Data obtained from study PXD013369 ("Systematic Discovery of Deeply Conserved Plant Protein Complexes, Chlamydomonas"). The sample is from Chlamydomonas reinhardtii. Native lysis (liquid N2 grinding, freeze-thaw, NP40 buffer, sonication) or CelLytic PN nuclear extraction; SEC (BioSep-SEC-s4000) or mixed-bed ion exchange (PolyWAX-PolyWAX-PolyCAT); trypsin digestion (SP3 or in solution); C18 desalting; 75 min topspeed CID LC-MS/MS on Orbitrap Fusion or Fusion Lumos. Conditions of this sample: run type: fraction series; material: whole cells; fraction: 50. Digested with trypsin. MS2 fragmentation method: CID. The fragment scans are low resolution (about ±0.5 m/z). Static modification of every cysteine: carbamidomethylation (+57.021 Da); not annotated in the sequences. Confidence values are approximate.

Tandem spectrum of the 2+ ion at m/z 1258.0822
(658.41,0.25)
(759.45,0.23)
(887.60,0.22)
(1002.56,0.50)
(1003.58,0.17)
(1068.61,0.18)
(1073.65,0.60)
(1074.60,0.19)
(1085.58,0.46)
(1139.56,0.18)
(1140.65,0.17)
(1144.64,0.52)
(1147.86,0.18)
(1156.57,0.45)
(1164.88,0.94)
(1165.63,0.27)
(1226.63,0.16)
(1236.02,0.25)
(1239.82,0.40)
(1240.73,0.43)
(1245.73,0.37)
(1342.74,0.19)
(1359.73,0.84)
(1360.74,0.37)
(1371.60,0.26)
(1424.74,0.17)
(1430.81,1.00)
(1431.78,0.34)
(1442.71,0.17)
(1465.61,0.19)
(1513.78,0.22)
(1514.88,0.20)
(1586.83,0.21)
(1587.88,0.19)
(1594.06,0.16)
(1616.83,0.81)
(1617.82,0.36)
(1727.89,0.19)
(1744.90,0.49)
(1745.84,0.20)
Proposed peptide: SYEYEVQWANTAADQTSWLPR
Probability: 99%
Formula: C113H159N29O37 | Monoisotopic mass: 2514.1452 Da | Intensity explained: 74% | Backbone bonds with an ion: 11 of 20 | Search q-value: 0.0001 | Order taken from the database: S1-V6, S17-R21
What each peak is:
(658.41,0.25) (y5)
(759.45,0.23) (y6)
(887.60,0.22) (y7)
(1002.56,0.50) (y8)
(1003.58,0.17) (y8 M+1)
(1068.61,0.18) (y18^2 or b8-NH3)
(1073.65,0.60) (y9)
(1074.60,0.19) (y9 M+1)
(1085.58,0.46) (b8)
(1139.56,0.18) (b9-NH3)
(1140.65,0.17) (unknown)
(1144.64,0.52) (y10)
(1147.86,0.18) (unknown)
(1156.57,0.45) (b9)
(1164.88,0.94) (unknown)
(1165.63,0.27) (unknown)
(1226.63,0.16) (unknown)
(1236.02,0.25) (unknown)
(1239.82,0.40) (unknown)
(1240.73,0.43) (unknown)
(1245.73,0.37) (y11)
(1342.74,0.19) (y12-NH3)
(1359.73,0.84) (y12)
(1360.74,0.37) (y12 M+1)
(1371.60,0.26) (b11)
(1424.74,0.17) (b12-H2O)
(1430.81,1.00) (y13)
(1431.78,0.34) (y13 M+1)
(1442.71,0.17) (b12)
(1465.61,0.19) (unknown)
(1513.78,0.22) (b13)
(1514.88,0.20) (b13 M+1)
(1586.83,0.21) (unknown)
(1587.88,0.19) (unknown)
(1594.06,0.16) (unknown)
(1616.83,0.81) (y14)
(1617.82,0.36) (y14 M+1)
(1727.89,0.19) (y15-NH3)
(1744.90,0.49) (y15)
(1745.84,0.20) (y15 M+1)